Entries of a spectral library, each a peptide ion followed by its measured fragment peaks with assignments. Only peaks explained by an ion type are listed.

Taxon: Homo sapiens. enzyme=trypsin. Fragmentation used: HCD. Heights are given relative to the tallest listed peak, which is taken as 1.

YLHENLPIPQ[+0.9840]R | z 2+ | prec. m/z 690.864
136.076	0.31 "immonium Y"
175.119	0.41 "y1"
223.155	0.27 "internal-LH-CO"
249.097	0.11 "internal-HE-H2O"
249.160	0.19 "a2"
251.150	0.45 "internal-LH"
267.108	0.26 "internal-HE"
384.189	0.20 "y3-NH3"
401.214	0.43 "y3"
414.213	0.33 "b3"
494.236	0.16 "internal-LHEN"
543.260	0.14 "b4"
552.792	0.99 "y9²⁺"
611.351	1.00 "y5"
657.294	0.21 "b5"
724.439	0.25 "y6"
770.381	0.23 "b6"
838.477	0.64 "y7"
967.521	0.87 "y8"
1104.578	0.30 "y9"
Confidence: confident, 99%

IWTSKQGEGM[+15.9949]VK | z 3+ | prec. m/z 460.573
129.102	1.00 "y1-H2O"
130.087	0.22 "y1-NH3"
147.113	0.32 "y1"
159.091	0.28 "immonium W"
216.134	0.21 "internal-SK"
272.176	0.47 "a2"
300.170	0.24 "b2"
446.732	0.33 "y8²⁺"
450.239	0.18 "y4"
490.248	0.29 "y9²⁺"
508.771	0.37 "y10-CH4SO²⁺"
540.772	0.92 "y10²⁺"
572.304	0.13 "y6-CH4SO"
601.815	0.26 "y11-CH4SO²⁺"
624.807	0.13 "y11-H2O²⁺"
625.299	0.21 "y11-NH3²⁺"
633.811	0.72 "y11²⁺"
636.301	0.39 "y6"
700.362	0.15 "y7-CH4SO"
747.339	0.18 "y7-NH3"
764.364	0.22 "y7"
Confidence: probable, 90%

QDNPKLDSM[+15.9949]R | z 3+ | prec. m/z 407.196
101.071	0.13 "a1"
175.119	0.55 "y1"
227.066	0.16 "b2-NH3"
339.683	0.14 "b6-H2O²⁺"
341.109	0.27 "b3-NH3"
345.188	0.45 "y3-CH4SO"
383.201	0.28 "y6²⁺"
399.728	0.37 "y7-CH4SO²⁺"
401.192	0.89 "p-H2O³⁺"
409.185	0.52 "y3"
431.727	1.00 "y7²⁺"
460.214	0.60 "y4-CH4SO"
524.213	0.77 "y4"
546.265	0.31 "y9²⁺"
573.299	0.61 "y5-CH4SO"
637.298	0.69 "y5"
Confidence: confident, 99%

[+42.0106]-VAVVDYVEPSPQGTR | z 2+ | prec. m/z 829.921
136.075	0.09 "immonium Y"
143.118	0.10 "internal-AV-CO"
171.113	0.11 "internal-AV"
175.119	0.12 "y1"
201.124	0.10 "internal-VE-CO"
213.123	0.36 "b2"
229.117	0.10 "internal-VE"
284.196	0.14 "a3"
312.191	0.79 "b3"
314.170	0.11 "internal-VVD"
385.208	0.15 "internal-AVVD"
411.259	0.27 "b4"
507.206	0.08 "internal-DYVE"
526.286	0.27 "b5"
558.300	0.10 "y5"
689.348	0.11 "b6"
742.383	1.00 "y7"
871.424	0.54 "y8"
970.494	0.30 "y9"
1133.556	0.14 "y10"
1248.588	0.29 "y11"
1347.658	0.15 "y12"
Confidence: confident, 99%

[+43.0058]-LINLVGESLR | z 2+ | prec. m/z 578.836
200.139	0.10 "internal-IN-CO"
228.133	0.32 "internal-IN"
270.180	0.28 "b2"
327.202	0.04 "internal-NLV"
341.218	0.21 "internal-INL"
375.234	0.14 "y3"
384.222	0.41 "b3"
497.308	0.21 "b4"
504.276	0.08 "y4"
561.297	0.99 "y5"
660.365	1.00 "y6"
773.448	0.32 "y7"
870.461	0.10 "y8-NH3"
887.490	0.85 "y8"
983.544	0.08 "y9-NH3"
1000.574	0.25 "y9"
Confidence: confident, 99%